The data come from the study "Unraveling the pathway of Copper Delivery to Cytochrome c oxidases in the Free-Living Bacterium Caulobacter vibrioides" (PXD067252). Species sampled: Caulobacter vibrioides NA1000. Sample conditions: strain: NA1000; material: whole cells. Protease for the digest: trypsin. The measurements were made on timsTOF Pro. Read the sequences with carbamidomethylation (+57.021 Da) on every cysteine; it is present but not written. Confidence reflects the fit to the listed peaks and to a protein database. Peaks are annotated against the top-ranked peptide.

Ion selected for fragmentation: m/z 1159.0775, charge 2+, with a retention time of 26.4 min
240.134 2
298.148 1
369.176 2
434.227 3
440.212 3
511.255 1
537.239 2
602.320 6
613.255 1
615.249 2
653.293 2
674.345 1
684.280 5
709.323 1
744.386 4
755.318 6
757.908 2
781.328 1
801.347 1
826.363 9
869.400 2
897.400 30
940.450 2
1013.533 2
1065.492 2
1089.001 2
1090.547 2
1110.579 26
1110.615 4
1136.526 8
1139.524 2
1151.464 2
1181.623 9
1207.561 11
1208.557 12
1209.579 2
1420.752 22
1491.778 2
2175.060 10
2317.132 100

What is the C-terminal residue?
Lysine, i.e. K.

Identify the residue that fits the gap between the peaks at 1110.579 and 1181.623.
That is a gap of 71.044, so it matches alanine (A) (residue mass 71.037).

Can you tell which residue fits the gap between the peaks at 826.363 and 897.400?
Measured gap 71.037 versus residue mass 71.037: a match to alanine (A).

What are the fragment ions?
434.23,y4
602.32,y6
744.39,y8
1013.53,y11
1110.58,y12
1181.62,y13
1420.75,y16
1491.78,y17
2175.06,y24
240.13,b3
440.21,b5
511.26,b6
755.32,b8
826.36,b9
897.40,b10
1065.49,b12
1136.53,b13
1207.56,b14
869.40,a10
2317.13,precursor
369.18,internal APAE
1208.56,b14 isotope

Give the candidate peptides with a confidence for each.
AAPAEADEAAPAAAPPTAAAPAASEK
Estimated probability: 99%
Other possibilities: none found

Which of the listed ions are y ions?
y4, y6, y8, y11, y12, y13, y16, y17 and y24.

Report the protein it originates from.
Uncharacterized protein (CCNA_00765, A0A0H3C5I4), residues 70 to 95.